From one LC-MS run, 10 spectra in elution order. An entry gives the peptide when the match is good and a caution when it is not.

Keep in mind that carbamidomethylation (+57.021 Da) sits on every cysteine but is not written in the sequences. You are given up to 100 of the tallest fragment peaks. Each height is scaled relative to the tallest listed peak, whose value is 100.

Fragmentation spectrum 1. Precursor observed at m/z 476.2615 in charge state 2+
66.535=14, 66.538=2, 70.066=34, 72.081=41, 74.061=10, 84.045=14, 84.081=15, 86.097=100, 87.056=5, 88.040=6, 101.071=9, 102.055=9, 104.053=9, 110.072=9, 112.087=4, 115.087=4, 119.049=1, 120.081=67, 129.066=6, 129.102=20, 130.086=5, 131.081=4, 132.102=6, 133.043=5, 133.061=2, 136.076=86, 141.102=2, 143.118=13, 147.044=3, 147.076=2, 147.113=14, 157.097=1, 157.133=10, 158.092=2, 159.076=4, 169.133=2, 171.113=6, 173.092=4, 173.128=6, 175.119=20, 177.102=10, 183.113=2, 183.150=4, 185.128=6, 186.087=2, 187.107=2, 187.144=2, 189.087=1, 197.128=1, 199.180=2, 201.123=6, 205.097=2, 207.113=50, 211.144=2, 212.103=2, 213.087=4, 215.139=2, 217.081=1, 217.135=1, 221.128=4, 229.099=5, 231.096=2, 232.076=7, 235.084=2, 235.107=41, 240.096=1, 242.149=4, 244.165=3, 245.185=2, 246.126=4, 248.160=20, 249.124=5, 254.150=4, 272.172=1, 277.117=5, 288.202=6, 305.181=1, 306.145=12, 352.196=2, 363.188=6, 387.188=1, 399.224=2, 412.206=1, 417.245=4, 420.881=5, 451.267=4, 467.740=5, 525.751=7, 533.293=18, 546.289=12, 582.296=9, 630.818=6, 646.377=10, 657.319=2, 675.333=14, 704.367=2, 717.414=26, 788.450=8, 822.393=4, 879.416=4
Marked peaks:
imm. T: 74.061
imm. K-NH3: 84.081
imm. L/I: 86.097
imm. D: 88.040
y1-H2O: 129.102
y1-NH3: 130.086
imm. Y: 136.076
internal LG-CO: 143.118
y1: 147.113
internal AL-CO: 157.133
internal LG: 171.113
internal AL: 185.128
internal DT-CO: 189.087
a2: 207.113
internal DT: 217.081
b2: 235.107
internal ALG: 242.149
y2: 248.160
b3: 306.145
y3: 363.188
internal GIDT: 387.188
internal LGID: 399.224
y5: 533.293
y6: 646.377
b7: 704.367
y7: 717.414
y8: 788.450
Peptide candidates:
1) YAALGIDTK | 99%
PTMs: none
Explained intensity: 52%
Taxon: Giardia intestinalis

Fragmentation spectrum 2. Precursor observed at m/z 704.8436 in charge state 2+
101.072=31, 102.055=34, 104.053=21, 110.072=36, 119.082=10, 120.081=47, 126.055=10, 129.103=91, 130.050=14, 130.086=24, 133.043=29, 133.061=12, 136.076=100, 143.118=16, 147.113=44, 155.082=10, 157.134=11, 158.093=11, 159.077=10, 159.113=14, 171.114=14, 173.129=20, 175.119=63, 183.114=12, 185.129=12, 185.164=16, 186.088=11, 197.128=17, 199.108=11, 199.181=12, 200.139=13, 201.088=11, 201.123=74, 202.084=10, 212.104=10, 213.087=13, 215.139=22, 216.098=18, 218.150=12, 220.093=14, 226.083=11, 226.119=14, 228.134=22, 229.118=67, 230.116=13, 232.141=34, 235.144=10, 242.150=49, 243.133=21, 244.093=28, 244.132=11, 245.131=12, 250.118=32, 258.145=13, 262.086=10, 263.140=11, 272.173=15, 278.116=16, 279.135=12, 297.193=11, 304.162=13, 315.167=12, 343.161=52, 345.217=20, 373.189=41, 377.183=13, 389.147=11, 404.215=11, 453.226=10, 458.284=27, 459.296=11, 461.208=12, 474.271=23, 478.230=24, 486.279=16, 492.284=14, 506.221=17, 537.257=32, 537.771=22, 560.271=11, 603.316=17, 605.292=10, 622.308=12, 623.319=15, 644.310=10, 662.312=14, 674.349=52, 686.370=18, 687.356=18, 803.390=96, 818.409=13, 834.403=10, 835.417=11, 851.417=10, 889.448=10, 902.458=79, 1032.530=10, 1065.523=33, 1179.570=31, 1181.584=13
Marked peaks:
imm. E: 102.055
imm. Y: 136.076
y1-NH3: 158.093
y1: 175.119
a2: 201.123
b2: 229.118
y2: 304.162
a3: 315.167
b3: 343.161
internal NYV: 377.183
y4: 474.271
a4: 478.230
b4: 506.221
y5: 603.316
b5: 605.292
y6: 674.349
y7: 803.390
y8: 902.458
y9: 1065.523
y10: 1179.570
Peptide candidates:
1) VENYVEAEAVER picked at isotope +1 | 99%
PTMs: none
Explained intensity: 36%
Taxon: Giardia intestinalis

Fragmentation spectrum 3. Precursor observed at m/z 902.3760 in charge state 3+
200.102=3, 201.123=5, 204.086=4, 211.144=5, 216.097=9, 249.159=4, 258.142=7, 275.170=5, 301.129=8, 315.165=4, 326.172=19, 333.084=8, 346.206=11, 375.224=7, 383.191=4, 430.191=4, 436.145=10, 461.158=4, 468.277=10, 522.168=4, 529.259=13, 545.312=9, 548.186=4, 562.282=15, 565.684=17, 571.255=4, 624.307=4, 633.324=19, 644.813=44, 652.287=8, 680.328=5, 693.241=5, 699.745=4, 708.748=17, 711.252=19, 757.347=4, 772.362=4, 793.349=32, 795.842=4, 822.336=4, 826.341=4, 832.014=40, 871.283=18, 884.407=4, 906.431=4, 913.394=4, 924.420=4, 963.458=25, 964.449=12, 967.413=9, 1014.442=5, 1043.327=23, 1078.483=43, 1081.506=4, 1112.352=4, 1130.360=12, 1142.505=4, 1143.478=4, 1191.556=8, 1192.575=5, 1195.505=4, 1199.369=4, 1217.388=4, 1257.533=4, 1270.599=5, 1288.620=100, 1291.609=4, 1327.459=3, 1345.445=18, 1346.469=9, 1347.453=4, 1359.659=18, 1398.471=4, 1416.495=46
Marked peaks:
internal QA: 200.102
internal PI: 211.144
internal SQ: 216.097
y2-NH3: 258.142
y2: 275.170
b2: 301.129
internal PID: 326.172
internal CGD: 333.084
y3: 346.206
internal PIDG: 383.191
b6(2+): 436.145
b3: 461.158
b8(2+): 522.168
b4: 548.186
y5: 562.282
b9(2+): 565.684
y6: 633.324
y12(2+): 644.813
y13(2+): 680.328
b5-H2O: 693.241
b12-H2O(2+): 699.745
b12(2+): 708.748
b5: 711.252
y7: 793.349
b6: 871.283
y8: 906.431
y9: 963.458
b8: 1043.327
y10: 1078.483
b9-H2O: 1112.352
b9: 1130.360
y11: 1191.556
b10-H2O: 1199.369
b10: 1217.388
y12-H2O: 1270.599
y12: 1288.620
b11: 1345.445
y13: 1359.659
b12-H2O: 1398.471
b12: 1416.495
Peptide candidates:
1) HYCSYCGDSSQAPIDGLCASEAQK picked at isotope +1 | 99%
PTMs: only the fixed ones
Explained intensity: 74%
Taxon: Giardia intestinalis

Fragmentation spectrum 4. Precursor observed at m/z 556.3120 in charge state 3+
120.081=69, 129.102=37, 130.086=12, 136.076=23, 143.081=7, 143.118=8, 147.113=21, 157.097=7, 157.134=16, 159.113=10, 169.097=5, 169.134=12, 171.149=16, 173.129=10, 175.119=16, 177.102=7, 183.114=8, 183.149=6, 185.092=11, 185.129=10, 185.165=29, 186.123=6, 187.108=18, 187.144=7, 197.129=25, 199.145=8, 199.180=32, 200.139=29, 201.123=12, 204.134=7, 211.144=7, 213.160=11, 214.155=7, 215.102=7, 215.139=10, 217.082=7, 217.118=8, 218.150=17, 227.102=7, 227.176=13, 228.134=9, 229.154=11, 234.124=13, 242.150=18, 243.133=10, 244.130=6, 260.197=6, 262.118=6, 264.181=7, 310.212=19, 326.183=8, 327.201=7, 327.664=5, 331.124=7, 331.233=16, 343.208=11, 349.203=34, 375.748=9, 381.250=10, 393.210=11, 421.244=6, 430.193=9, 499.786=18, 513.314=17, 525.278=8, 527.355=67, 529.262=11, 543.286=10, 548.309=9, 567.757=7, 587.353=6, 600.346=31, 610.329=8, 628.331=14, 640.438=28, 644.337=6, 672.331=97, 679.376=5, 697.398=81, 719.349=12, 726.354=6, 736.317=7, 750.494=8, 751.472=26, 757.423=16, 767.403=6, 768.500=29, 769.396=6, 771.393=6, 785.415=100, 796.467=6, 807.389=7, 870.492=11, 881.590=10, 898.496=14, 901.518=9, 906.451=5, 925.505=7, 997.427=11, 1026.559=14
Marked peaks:
a2: 171.149
y1: 175.119
b2: 199.145
y3-NH3: 326.183
y3: 343.208
y7(2+): 349.203
y5: 513.314
b5: 529.262
y6: 600.346
b6: 628.331
y7: 697.398
y8: 796.467
y9: 925.505
Peptide candidates:
1) VVSENVIEVPSGLPAR picked at isotope +1 | 99%
PTMs: none
Explained intensity: 17%
Taxon: Giardia intestinalis

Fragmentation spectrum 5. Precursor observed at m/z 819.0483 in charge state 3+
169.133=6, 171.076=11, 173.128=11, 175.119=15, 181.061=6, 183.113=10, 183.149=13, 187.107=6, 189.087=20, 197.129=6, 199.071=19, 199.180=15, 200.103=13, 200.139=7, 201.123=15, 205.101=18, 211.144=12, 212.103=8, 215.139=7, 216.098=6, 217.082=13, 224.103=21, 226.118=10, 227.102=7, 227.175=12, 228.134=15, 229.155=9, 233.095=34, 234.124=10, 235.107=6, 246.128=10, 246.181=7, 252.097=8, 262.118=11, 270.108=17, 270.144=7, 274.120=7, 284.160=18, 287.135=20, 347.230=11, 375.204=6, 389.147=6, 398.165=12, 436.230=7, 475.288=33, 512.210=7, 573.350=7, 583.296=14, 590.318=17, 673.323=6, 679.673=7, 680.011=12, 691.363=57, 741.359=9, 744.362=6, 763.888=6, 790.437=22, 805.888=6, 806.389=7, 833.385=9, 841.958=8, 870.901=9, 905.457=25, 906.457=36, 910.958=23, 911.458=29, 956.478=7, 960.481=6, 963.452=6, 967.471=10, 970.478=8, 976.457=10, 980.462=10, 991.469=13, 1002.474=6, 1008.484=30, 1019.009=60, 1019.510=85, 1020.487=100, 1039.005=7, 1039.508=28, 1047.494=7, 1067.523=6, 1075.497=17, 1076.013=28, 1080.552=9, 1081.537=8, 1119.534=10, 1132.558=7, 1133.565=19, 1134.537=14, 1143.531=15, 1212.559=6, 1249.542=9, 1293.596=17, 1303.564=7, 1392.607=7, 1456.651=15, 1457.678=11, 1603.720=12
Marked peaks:
a2: 189.087
b2-H2O: 199.071
y4-NH3(2+): 201.123
b2: 217.082
internal GGL: 228.134
y2-NH3: 229.155
y2: 246.181
b3-H2O: 270.108
internal SAQ: 287.135
y3: 347.230
internal CLD: 389.147
b4-H2O: 398.165
y5: 475.288
b6-H2O: 512.210
y6: 590.318
y7: 691.363
y8: 790.437
b9-H2O: 833.385
y15(2+): 870.901
y9: 905.457
y9 iso1: 906.457
b10-H2O: 980.462
y18(2+): 991.469
y10-H2O: 1002.474
y10: 1020.487
y20-NH3(2+): 1075.497
y21(2+): 1119.534
y11: 1133.565
b11-H2O: 1143.531
y12: 1293.596
b12-H2O: 1303.564
y13: 1456.651
y14: 1603.720
Peptide candidates:
1) ESAQGGLAHFYCLDDVTDGATVK picked at isotope +1 | 99%
PTMs: only the fixed ones
Explained intensity: 42%
Taxon: Giardia intestinalis

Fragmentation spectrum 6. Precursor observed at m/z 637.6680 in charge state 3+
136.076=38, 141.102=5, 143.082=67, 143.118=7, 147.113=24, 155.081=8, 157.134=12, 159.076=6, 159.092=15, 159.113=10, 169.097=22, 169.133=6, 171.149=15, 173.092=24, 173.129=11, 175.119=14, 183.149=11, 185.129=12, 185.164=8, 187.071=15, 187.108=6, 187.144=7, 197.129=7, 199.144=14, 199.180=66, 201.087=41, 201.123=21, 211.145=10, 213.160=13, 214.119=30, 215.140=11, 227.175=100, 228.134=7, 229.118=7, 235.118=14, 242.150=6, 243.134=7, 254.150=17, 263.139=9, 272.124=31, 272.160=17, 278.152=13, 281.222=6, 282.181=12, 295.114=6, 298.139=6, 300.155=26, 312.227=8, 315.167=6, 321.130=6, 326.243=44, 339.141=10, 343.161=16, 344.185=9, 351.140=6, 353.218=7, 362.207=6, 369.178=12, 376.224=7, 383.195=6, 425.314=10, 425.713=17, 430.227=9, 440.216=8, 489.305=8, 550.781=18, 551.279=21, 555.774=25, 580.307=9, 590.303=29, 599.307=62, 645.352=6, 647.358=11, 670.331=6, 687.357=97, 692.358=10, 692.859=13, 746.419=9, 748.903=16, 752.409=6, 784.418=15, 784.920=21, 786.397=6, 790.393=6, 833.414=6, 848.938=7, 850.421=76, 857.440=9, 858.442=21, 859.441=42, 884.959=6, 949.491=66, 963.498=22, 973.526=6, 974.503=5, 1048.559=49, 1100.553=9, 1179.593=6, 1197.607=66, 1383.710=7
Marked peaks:
b2: 143.082
y1: 147.113
imm. W: 159.092
b3: 214.119
internal ALS-H2O: 254.150
internal AAE: 272.124
internal ALS: 272.160
y2: 278.152
internal GEL: 300.155
a4: 315.167
b4: 343.161
y9(2+): 550.781
y9(2+) iso1: 551.279
y10-H2O(2+): 590.303
y10(2+): 599.307
y12(2+): 692.358
y12(2+) iso1: 692.859
y13(2+): 748.903
y14(2+): 784.418
y14(2+) iso1: 784.920
y15(2+): 848.938
y8: 963.498
y9: 1100.553
y10-H2O: 1179.593
y10: 1197.607
y12: 1383.710
Peptide candidates:
1) AAAEALSVPHGELISWMK picked at isotope +1 | 99%
PTMs: none
Explained intensity: 32%
Taxon: Giardia intestinalis

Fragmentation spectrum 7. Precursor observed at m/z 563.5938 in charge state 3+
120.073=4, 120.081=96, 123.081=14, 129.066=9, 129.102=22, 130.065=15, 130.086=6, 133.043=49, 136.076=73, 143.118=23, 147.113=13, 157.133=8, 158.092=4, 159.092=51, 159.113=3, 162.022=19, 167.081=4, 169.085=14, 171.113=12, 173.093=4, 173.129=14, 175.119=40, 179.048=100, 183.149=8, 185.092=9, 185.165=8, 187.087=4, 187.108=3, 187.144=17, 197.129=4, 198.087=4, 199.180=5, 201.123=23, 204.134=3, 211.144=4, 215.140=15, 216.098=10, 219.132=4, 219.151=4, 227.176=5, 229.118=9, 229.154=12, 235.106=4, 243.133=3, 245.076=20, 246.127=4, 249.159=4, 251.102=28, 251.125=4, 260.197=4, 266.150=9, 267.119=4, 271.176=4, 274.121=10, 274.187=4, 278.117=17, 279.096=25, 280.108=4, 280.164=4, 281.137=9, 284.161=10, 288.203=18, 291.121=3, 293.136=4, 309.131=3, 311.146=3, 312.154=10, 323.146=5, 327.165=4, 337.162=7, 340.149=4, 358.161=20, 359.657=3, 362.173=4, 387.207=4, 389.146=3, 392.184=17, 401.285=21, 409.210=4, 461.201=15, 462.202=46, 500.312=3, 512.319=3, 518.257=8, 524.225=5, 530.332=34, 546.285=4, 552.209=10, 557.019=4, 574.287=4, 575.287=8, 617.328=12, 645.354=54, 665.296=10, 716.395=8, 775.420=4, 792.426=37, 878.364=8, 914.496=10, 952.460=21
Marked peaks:
imm. F: 120.081
imm. C(cam): 133.043
imm. Y: 136.076
y1-NH3: 158.092
y1: 175.119
b2: 245.076
y2-NH3: 271.176
y2: 288.203
b3-H2O: 340.149
b3: 358.161
internal DIY: 392.184
y3: 401.285
y4-H2O: 512.319
y4: 530.332
y5: 645.354
y6: 792.426
y7: 952.460
Peptide candidates:
1) EDIYSQCFDELIR picked at isotope +1 | 99%
PTMs: only the fixed ones
Explained intensity: 38%
Taxon: Giardia intestinalis

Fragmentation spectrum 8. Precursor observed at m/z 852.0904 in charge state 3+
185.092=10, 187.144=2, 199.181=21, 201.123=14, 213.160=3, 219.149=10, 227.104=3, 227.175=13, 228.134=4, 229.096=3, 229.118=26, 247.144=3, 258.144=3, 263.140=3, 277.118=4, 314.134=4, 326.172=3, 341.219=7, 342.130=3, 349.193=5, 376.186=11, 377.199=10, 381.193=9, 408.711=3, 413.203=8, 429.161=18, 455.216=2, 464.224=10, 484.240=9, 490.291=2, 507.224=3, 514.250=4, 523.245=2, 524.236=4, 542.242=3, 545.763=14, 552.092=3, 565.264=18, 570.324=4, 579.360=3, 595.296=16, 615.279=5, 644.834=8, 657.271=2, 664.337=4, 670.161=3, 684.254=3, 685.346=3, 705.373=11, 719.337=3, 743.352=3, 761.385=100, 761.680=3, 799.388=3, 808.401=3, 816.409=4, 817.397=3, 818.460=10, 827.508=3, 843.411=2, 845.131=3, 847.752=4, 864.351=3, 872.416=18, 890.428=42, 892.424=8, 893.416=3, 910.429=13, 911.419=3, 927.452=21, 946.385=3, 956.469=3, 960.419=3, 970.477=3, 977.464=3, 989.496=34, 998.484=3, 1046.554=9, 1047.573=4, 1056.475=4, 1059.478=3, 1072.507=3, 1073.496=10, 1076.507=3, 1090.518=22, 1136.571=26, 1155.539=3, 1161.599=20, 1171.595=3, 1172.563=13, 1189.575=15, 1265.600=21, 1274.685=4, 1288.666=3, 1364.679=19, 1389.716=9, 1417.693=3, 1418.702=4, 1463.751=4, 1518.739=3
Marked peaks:
a2: 199.181
internal VT: 201.123
internal FV-CO: 219.149
internal EP: 227.104
b2: 227.175
internal IN: 228.134
internal VE: 229.118
internal FV: 247.144
internal YV: 263.140
internal EF: 277.118
internal VEP: 326.172
b3: 341.219
y3: 349.193
internal VEF: 376.186
y7(2+): 381.193
internal PVTD: 413.203
y4: 464.224
internal PVTDA: 484.240
y5: 565.264
b6: 570.324
internal PVTDAM: 615.279
y6: 664.337
b7: 685.346
y7: 761.385
b8: 799.388
y8-H2O: 872.416
y8: 890.428
b9-NH3: 910.429
b9: 927.452
y9: 989.496
b10-H2O: 1072.507
b10-NH3: 1073.496
b10: 1090.518
y10: 1136.571
y21-NH3(2+): 1155.539
b11-H2O: 1171.595
b11-NH3: 1172.563
b11: 1189.575
y11: 1265.600
b12: 1288.666
y12: 1364.679
b13: 1417.693
b13 iso1: 1418.702
y13: 1463.751
Peptide candidates:
1) IINTGADNQYVVEFVEPVTDAMK picked at isotope +1 | 99%
PTMs: none
Explained intensity: 68%
Taxon: Giardia intestinalis

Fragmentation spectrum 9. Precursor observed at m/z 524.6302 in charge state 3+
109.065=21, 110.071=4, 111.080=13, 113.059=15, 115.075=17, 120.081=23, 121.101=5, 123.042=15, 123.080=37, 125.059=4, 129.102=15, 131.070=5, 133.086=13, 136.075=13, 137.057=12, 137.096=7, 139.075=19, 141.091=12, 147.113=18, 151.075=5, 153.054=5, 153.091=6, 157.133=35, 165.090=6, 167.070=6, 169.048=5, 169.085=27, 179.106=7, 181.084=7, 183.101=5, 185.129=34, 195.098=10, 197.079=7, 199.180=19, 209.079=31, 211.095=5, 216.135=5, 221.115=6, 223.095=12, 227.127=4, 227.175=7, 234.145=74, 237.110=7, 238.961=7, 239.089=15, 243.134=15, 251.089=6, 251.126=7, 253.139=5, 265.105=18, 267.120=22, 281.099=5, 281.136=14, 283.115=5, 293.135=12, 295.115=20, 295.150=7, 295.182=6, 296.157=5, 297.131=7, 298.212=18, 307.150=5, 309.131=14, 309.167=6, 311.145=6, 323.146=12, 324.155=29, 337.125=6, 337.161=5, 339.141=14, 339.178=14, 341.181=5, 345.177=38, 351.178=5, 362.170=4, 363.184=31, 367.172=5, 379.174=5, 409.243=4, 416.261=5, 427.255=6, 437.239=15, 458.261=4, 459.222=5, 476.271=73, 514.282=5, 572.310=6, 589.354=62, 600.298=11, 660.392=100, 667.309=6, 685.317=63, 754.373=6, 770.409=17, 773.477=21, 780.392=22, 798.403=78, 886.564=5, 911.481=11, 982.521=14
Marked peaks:
y1-H2O: 129.102
imm. Y: 136.075
y1: 147.113
internal LA-CO: 157.133
internal LA: 185.129
internal LL-CO: 199.180
y2-H2O: 216.135
internal LL: 227.175
y2: 234.145
internal EL: 243.134
y5(2+): 295.182
internal LLA: 298.212
internal PPE: 324.155
y3-H2O: 345.177
b3: 362.170
y3: 363.184
internal ELLA: 427.255
internal PPEL: 437.239
y4-H2O: 458.261
b4: 459.222
y4: 476.271
y5: 589.354
y6: 660.392
b6-H2O: 667.309
b6: 685.317
a7: 770.409
y7: 773.477
b7-H2O: 780.392
b7: 798.403
y8: 886.564
b8: 911.481
b9: 982.521
Peptide candidates:
1) YPTPPELLAIIESK picked at isotope +1 | 99%
PTMs: none
Explained intensity: 56%
Taxon: Giardia intestinalis

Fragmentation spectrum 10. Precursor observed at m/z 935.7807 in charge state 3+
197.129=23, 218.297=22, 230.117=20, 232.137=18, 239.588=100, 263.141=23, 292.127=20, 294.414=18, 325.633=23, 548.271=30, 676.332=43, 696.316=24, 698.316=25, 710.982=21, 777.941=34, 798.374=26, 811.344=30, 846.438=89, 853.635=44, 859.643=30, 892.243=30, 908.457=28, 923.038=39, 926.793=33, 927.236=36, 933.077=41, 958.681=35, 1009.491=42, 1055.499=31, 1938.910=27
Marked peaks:
b5: 548.271
y6: 676.332
b7: 798.374
y8: 846.438
Peptide candidates:
1) ADVYVYSVQEGDELVQYAVDSIADR picked at isotope +1 | 60%

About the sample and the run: In terms of species, the sample is from Giardia lamblia ATCC 50803. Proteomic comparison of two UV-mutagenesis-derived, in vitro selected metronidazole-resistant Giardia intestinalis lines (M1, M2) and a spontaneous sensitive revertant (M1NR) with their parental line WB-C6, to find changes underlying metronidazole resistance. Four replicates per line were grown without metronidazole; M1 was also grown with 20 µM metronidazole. Sample details: material: trophozoite cells; medium: TYI-S-33; strain: WB-C6; genotype: parental, metronidazole sensitive. Protein cleavage by trypsin. Measured on Q Exactive Plus (HCD).